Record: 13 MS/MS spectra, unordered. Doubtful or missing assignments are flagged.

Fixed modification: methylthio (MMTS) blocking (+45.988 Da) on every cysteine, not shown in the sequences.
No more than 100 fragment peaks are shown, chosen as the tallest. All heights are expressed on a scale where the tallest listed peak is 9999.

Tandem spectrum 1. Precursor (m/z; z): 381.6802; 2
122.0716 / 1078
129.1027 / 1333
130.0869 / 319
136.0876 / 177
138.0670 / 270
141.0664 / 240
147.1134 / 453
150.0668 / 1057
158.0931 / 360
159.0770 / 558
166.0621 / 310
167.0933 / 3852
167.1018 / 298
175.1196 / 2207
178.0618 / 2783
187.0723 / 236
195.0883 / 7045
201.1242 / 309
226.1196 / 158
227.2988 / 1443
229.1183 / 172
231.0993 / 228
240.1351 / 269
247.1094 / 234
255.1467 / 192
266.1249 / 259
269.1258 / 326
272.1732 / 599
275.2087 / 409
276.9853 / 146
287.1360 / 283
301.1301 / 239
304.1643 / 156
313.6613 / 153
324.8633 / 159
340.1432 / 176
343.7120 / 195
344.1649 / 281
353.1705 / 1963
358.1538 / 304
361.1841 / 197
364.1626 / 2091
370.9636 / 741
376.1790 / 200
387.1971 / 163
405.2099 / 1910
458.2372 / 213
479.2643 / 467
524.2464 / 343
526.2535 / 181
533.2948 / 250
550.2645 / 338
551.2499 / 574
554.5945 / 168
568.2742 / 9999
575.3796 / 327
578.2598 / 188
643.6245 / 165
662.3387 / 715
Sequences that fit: none found

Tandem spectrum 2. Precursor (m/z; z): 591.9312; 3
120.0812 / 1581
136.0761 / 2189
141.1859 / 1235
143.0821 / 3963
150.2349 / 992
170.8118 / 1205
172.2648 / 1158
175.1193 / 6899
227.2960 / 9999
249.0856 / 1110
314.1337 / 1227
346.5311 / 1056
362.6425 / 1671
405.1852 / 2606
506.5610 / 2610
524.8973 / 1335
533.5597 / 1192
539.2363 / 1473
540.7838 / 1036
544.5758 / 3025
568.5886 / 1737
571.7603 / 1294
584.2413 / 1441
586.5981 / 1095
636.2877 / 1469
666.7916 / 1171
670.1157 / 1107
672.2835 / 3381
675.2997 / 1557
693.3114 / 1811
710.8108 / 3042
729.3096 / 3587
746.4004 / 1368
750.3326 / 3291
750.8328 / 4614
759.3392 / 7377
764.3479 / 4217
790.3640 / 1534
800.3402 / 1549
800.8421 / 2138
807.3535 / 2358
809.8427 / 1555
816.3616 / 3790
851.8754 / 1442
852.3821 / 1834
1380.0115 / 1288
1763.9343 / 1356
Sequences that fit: unassigned

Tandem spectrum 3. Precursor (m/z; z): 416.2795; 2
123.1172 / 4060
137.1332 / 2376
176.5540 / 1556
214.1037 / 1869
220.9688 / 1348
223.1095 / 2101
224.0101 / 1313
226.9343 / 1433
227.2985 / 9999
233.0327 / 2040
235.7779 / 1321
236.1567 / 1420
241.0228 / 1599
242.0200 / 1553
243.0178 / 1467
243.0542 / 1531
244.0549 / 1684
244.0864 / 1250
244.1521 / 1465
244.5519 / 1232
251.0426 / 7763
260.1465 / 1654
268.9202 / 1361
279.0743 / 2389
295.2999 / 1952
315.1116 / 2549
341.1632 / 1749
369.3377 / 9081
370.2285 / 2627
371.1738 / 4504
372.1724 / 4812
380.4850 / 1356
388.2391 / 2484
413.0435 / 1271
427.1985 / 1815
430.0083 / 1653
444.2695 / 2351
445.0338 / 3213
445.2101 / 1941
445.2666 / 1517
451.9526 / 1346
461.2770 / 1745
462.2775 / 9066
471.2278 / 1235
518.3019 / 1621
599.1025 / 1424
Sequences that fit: unidentified

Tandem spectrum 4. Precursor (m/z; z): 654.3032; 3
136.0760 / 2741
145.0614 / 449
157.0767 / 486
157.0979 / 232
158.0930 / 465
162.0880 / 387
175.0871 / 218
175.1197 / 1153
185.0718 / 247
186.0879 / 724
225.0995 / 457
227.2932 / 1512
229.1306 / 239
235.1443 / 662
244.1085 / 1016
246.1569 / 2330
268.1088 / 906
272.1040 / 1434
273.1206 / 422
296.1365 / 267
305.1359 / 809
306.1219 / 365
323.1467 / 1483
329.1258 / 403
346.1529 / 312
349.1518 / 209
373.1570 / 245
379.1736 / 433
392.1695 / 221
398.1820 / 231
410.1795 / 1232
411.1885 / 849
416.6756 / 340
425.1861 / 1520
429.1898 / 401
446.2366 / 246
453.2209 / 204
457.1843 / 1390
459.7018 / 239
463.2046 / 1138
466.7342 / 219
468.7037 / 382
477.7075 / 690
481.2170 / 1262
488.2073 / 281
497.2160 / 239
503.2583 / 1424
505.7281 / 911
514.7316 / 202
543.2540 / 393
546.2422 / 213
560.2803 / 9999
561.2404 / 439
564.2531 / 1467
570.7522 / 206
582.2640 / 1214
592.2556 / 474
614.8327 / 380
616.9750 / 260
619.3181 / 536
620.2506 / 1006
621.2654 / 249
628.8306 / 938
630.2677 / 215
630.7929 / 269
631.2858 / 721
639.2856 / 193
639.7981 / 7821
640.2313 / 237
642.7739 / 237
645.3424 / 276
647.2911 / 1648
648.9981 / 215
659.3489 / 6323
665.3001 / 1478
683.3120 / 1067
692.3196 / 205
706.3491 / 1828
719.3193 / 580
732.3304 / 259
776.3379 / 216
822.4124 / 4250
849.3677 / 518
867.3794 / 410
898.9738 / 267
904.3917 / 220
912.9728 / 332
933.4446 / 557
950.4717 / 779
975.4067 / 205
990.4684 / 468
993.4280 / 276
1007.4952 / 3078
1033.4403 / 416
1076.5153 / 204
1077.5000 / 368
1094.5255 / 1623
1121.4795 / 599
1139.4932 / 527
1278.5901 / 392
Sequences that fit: not identified

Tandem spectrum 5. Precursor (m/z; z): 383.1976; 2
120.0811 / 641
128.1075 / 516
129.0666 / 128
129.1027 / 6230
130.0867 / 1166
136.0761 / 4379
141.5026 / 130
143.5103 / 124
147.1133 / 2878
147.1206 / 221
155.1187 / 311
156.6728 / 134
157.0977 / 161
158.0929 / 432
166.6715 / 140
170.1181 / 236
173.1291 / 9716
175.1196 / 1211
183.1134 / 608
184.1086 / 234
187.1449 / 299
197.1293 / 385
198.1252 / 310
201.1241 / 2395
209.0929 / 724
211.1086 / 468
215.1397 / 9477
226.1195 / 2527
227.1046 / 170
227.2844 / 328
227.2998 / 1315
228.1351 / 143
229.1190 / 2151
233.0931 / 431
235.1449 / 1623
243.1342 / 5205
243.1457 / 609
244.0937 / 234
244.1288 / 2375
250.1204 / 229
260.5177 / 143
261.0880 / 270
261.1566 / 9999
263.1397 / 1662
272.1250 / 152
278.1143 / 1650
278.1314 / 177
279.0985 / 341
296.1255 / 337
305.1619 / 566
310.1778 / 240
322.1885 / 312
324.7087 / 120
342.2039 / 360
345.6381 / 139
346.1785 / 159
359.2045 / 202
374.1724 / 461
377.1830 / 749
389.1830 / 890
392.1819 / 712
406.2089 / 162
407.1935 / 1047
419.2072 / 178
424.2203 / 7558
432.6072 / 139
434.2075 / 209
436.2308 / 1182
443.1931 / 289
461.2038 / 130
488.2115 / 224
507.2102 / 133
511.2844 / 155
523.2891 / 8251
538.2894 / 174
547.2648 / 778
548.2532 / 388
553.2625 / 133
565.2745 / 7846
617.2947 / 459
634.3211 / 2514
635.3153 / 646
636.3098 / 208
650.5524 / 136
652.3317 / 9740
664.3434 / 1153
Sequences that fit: no peptide assigned

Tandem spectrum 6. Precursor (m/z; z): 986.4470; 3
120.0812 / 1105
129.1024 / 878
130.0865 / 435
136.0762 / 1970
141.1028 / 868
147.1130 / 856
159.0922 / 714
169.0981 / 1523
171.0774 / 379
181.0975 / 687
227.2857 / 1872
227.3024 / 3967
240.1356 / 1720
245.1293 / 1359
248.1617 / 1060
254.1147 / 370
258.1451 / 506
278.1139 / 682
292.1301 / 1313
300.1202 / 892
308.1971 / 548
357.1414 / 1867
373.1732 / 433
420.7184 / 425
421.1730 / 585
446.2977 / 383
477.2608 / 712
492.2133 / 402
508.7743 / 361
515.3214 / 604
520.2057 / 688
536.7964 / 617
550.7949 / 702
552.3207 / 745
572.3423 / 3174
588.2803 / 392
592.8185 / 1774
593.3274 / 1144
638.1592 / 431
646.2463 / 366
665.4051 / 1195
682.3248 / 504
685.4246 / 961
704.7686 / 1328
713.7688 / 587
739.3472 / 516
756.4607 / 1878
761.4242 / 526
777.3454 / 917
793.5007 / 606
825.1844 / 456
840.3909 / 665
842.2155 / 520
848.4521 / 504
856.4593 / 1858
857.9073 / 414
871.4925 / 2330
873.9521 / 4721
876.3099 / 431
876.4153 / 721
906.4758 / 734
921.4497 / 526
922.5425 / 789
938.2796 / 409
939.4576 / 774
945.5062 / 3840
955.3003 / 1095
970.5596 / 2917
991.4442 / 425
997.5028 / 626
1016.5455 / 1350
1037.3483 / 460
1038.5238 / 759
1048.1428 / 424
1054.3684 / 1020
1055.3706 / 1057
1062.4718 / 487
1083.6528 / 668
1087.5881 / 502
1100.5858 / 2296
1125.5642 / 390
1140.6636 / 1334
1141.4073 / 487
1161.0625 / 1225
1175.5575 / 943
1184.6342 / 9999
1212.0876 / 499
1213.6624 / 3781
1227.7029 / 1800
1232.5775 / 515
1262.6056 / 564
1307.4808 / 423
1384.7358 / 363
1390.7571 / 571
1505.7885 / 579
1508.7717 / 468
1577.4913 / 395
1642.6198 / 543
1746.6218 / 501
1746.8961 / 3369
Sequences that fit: no reliable match

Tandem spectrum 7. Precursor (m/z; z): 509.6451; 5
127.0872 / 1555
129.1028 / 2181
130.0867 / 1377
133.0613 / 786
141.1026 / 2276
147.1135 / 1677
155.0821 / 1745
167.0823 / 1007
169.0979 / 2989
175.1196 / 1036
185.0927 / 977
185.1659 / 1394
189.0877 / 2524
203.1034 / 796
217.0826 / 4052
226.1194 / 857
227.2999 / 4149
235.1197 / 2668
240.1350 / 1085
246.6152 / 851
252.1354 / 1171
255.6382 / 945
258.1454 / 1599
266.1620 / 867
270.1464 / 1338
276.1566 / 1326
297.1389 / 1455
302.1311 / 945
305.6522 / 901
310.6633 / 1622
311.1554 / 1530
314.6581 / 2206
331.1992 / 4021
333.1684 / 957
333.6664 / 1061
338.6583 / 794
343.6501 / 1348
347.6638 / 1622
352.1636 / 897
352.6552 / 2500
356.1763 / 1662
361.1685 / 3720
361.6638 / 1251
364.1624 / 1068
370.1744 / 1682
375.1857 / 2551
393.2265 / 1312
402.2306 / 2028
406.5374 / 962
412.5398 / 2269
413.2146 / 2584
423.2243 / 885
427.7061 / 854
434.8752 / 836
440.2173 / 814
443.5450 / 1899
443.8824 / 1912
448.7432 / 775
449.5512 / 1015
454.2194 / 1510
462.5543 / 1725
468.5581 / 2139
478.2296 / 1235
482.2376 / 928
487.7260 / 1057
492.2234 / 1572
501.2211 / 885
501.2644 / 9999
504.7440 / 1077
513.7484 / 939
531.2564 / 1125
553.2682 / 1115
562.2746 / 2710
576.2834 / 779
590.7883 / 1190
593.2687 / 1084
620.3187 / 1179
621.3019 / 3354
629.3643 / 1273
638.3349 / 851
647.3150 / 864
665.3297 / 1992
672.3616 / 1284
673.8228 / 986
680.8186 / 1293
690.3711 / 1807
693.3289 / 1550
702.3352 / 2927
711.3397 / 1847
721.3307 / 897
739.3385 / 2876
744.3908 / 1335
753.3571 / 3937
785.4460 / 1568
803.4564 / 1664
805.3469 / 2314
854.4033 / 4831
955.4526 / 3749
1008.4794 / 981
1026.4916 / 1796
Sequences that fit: unassigned

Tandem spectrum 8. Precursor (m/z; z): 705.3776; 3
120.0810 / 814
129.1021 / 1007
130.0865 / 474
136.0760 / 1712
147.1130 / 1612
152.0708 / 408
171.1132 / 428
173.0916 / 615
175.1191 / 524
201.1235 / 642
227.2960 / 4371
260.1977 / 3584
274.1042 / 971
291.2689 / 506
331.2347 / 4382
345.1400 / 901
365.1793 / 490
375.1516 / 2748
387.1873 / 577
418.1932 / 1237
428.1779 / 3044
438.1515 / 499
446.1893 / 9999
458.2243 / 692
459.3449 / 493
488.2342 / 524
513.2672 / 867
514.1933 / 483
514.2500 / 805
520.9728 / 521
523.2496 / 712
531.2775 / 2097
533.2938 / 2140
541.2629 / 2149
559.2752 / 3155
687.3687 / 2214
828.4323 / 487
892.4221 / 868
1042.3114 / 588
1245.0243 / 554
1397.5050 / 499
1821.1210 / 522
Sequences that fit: no confident match

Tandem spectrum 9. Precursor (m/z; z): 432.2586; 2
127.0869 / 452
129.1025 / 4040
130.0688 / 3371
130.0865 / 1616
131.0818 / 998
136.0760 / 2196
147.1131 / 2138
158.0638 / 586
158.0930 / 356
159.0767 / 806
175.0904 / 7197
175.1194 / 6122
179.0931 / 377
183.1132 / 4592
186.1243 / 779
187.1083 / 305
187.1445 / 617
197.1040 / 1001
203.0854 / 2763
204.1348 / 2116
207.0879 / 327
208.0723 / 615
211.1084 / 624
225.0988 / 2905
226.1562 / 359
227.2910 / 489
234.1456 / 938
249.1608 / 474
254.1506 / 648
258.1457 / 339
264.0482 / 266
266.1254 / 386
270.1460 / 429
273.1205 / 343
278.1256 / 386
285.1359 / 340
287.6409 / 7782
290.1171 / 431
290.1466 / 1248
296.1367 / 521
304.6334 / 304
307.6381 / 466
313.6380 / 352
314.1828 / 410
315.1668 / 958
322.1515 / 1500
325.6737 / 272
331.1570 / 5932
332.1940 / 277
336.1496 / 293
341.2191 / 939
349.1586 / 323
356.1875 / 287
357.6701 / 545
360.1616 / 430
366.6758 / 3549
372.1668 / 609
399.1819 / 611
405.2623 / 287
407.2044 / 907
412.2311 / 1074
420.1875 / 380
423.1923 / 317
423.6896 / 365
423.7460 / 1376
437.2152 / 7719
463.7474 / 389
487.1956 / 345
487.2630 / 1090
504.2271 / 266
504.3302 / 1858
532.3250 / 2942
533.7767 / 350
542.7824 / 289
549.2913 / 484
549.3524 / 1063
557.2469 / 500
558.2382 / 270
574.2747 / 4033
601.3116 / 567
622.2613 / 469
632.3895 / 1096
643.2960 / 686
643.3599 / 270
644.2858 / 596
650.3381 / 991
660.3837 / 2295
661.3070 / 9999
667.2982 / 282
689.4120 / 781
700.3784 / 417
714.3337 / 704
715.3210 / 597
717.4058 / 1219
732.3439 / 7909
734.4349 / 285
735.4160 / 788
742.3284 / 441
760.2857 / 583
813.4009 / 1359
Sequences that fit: not identified

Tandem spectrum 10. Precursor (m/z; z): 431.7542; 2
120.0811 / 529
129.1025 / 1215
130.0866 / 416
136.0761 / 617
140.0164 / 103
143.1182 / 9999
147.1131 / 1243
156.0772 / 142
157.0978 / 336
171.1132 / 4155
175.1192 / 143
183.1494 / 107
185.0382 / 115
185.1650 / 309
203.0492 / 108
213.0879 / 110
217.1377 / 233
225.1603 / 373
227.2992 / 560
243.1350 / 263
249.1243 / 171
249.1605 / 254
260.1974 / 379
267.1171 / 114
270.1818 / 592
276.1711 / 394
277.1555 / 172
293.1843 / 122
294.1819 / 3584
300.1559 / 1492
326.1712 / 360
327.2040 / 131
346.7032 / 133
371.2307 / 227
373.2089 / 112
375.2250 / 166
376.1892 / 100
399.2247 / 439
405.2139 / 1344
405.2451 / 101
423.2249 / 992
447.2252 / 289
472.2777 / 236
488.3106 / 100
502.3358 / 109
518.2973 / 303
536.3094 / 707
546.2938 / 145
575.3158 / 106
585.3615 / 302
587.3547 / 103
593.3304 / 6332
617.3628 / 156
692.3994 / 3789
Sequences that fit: {"AVVEAFVK": "30%", "AVVEAVFK": "10%"}
Assigned peaks (top candidate): 120.0811 is Imm-F; 129.1025 is y1-H2O; 130.0866 is y1-NH3; 143.1182 is a2; 147.1131 is y1; 171.1132 is b2; 270.1818 is b3; 300.1559 is int. VEA; 346.7032 is y6++; 371.2307 is a4; 399.2247 is b4; 447.2252 is int. VEAF; 575.3158 is y5-H2O; 593.3304 is y5; 692.3994 is y6

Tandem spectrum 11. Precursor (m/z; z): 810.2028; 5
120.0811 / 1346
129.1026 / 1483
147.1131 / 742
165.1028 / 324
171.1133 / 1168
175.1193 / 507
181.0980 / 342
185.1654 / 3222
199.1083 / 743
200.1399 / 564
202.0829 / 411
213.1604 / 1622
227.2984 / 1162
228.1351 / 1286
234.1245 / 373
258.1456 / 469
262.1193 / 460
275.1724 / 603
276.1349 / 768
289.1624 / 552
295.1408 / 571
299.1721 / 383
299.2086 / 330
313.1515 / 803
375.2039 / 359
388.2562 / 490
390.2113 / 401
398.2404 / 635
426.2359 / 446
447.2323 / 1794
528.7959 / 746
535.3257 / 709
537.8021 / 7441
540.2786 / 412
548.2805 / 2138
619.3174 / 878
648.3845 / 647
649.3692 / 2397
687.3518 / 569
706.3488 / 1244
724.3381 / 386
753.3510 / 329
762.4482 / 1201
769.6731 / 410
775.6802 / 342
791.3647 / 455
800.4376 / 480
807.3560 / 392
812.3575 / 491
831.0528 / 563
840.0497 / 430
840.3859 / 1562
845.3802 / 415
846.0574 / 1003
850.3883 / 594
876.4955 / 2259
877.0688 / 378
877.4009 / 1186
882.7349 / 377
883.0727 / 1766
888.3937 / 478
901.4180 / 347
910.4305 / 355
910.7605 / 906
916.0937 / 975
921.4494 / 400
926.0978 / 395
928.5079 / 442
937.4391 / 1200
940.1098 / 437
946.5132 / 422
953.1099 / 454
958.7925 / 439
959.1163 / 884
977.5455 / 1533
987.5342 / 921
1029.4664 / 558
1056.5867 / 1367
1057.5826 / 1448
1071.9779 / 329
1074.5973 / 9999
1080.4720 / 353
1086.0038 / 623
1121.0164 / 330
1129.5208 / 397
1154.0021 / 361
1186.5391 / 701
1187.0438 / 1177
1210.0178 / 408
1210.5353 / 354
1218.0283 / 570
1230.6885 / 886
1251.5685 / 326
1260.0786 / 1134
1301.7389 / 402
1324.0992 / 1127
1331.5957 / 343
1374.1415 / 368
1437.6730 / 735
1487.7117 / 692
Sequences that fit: unidentified

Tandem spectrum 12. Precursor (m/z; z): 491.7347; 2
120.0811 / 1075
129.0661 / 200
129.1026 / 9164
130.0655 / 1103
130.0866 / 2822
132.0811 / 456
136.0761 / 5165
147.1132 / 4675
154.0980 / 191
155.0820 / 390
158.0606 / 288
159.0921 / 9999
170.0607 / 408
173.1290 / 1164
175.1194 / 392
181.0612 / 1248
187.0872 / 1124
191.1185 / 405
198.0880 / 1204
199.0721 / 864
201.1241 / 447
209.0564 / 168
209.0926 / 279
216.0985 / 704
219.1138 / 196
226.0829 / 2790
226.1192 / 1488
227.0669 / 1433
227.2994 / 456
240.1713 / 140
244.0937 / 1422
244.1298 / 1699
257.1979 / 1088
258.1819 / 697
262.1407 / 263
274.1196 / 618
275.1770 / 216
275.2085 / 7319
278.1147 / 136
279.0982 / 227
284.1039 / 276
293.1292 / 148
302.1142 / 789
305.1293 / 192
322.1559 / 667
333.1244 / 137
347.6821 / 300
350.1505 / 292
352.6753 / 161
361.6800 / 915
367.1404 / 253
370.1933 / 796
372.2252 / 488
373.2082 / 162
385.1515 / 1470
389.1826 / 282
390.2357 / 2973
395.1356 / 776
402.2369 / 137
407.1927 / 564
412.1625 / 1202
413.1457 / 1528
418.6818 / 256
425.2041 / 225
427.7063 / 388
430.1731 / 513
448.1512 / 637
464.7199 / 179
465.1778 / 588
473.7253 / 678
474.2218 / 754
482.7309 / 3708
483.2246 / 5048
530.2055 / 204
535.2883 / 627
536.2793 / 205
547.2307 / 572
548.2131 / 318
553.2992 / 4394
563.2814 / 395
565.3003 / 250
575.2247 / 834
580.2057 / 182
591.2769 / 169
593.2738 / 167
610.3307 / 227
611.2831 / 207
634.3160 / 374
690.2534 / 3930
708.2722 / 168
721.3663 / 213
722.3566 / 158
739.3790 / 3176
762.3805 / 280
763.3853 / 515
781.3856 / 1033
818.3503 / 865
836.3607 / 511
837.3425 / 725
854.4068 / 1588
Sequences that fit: no confident match

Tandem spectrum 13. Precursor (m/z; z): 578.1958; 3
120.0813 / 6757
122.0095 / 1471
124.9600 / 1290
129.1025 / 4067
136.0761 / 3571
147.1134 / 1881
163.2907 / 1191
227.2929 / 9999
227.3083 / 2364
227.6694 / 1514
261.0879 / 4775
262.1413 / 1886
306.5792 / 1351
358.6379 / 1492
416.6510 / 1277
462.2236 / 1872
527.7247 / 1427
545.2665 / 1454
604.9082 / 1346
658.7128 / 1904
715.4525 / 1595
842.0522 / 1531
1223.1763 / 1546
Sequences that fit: no peptide assigned

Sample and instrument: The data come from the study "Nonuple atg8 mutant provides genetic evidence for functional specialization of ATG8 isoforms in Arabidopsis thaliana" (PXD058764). The analysed material came from Arabidopsis thaliana. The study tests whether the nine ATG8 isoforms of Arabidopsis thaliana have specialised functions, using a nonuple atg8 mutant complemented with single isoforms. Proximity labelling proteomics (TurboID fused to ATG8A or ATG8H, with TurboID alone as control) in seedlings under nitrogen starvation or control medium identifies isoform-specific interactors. Recorded for this sample: strain: Col-0; material: seedlings, 7-day-old; extract: streptavidin pull-down of biotinylated proteins, on-bead trypsin digest. Digestion protease: trypsin. Mass spectrometer: Orbitrap Exploris 480. Fragmentation method: HCD.